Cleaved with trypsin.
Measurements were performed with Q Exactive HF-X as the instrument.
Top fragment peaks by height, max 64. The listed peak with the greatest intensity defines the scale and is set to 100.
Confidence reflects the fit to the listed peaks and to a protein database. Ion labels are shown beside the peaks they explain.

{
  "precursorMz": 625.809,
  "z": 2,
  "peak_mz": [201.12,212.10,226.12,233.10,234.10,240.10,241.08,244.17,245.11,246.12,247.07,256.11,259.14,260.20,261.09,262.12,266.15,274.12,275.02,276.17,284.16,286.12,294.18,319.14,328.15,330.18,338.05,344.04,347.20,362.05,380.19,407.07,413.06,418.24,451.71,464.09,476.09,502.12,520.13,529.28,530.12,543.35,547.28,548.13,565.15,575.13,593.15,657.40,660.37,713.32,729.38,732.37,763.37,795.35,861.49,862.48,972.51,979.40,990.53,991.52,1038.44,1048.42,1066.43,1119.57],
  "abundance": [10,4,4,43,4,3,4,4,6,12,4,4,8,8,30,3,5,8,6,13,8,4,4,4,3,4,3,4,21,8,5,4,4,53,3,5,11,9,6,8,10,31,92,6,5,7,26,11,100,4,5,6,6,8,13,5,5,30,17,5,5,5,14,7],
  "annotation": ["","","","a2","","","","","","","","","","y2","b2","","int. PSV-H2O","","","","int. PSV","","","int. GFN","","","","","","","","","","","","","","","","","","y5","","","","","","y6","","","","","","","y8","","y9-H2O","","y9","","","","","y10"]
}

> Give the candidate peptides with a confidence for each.
MEEGFNPSVIK (very high)

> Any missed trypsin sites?
The peptide contains none.

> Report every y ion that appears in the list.
y2, y5, y6, y8, y9 and y10.

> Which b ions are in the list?
b2.

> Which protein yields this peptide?
Long-chain fatty acid transport protein 2 (Slc27a2, P97524), residues 579 to 589 (shared; other genes: 1).